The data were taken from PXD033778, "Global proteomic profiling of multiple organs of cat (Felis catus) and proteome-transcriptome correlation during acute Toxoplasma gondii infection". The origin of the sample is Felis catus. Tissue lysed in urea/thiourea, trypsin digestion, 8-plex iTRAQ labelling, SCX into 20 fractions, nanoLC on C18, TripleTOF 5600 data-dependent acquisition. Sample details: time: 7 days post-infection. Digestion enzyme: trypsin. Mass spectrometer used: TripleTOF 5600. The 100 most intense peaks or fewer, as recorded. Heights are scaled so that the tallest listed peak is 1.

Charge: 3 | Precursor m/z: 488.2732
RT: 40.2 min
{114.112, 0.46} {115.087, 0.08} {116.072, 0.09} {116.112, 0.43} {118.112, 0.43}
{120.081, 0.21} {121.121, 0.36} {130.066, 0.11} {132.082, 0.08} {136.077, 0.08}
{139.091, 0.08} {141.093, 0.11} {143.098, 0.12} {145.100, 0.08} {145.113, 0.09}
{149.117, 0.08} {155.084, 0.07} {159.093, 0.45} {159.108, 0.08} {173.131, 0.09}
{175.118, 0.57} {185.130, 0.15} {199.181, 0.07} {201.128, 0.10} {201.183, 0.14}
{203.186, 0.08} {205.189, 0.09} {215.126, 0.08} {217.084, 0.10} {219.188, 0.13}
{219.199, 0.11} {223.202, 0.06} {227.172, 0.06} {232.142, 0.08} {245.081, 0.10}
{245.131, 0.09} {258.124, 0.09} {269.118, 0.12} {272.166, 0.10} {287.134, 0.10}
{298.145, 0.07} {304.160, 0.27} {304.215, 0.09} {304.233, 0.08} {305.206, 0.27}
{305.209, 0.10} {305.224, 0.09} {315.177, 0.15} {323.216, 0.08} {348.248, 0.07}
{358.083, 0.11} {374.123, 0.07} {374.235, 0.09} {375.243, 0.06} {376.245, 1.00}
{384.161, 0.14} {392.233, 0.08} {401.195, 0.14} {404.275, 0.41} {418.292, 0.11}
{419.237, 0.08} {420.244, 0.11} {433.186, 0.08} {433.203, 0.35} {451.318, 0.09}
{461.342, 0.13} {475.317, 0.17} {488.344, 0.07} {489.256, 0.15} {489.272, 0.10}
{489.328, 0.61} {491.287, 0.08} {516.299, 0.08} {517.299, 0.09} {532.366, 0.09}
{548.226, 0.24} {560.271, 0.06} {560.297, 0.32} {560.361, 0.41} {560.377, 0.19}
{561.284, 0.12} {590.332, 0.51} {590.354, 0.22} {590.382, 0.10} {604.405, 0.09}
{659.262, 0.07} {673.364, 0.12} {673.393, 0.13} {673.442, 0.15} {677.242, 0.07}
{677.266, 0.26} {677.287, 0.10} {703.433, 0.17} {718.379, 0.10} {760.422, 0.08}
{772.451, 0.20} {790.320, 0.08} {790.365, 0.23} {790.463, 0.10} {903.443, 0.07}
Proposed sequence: (+304.21)-ALALLEDEER
Match confidence: 99%
Mods: an iTRAQ 8-plex tag on the N-terminus; Chemical formula: C56[13C]7H107N16[15N]O22; Calculated mass: 1461.7982 Da; Bonds covered: 8 of 9; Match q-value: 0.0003; Protein match: Extended synaptotagmin 2 (ESYT2, A0ABI7VRF6); Observed mass: 1461.798 Da
Fragment ions: y1 at 175.118; y2 at 304.160; y3 at 433.203; y4 at 548.226; y5 at 677.266; y6 at 790.365; y7 at 903.443; b1 at 376.245; b3 at 560.377; b4 at 673.442; y2-NH3 at 287.134; y5-H2O at 659.262; a1 at 348.248; a2 at 461.342; a3 at 532.366; tag ion at 305.209; reporter at 114.112; reporter at 116.112; reporter at 118.112; reporter at 121.121